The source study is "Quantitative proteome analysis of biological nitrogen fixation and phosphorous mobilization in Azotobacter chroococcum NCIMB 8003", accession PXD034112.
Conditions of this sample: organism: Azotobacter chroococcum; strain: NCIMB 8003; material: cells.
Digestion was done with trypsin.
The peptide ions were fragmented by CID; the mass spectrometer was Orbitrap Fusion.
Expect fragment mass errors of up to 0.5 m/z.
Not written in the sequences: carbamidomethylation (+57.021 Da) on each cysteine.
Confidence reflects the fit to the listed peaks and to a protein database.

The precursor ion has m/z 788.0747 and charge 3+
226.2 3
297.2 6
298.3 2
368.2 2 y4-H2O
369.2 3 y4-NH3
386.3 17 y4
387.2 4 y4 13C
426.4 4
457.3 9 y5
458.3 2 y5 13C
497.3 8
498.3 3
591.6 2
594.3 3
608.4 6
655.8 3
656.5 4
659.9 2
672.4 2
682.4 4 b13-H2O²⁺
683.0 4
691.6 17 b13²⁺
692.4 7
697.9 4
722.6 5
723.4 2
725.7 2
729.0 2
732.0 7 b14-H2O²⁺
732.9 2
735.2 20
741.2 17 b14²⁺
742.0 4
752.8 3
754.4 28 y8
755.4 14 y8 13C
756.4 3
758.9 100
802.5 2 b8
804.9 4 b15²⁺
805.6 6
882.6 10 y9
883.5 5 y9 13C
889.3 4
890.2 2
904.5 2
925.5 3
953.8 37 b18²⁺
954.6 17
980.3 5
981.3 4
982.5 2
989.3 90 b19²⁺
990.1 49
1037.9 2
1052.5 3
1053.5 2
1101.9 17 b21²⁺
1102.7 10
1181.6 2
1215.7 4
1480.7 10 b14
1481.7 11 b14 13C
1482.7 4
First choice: ASVTDKTVSYEEAVKPAEAPQAA
Probability correct: 99%
Modifications: none; Formula: C102H164N26O38; Theoretical neutral mass: 2361.1700 Da; Error: +13.7 ppm; Bonds covered: 7 of 22; Neutral mass: 2361.202 Da